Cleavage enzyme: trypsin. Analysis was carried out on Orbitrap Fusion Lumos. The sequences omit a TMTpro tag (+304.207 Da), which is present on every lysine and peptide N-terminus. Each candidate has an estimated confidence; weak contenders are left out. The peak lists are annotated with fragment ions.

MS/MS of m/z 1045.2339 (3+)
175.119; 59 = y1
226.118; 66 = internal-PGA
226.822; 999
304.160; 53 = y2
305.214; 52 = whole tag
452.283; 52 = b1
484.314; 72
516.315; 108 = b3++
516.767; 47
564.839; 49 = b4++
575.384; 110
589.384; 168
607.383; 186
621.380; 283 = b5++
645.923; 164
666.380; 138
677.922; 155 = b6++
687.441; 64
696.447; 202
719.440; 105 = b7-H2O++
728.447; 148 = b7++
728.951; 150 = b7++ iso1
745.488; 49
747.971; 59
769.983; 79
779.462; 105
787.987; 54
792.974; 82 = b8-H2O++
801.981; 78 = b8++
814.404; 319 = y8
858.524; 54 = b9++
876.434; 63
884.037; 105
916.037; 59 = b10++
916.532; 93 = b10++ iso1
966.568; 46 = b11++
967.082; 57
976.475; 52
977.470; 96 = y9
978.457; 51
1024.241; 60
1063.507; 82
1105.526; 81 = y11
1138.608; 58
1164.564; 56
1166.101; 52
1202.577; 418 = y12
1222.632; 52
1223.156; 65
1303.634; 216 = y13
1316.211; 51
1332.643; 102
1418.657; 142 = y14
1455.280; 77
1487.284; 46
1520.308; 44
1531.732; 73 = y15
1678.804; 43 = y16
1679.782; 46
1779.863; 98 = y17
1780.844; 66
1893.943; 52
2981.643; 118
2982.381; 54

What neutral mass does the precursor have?
3132.680 Da, found by subtracting 1.00728 from the m/z and multiplying the difference by 3.

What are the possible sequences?
FKM(+15.99)PIITFIDTPGAYPGVGAEER
Estimated confidence: near certain

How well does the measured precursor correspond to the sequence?
Taking 1045.2344 as the calculated m/z, the error equals -0.5 ppm.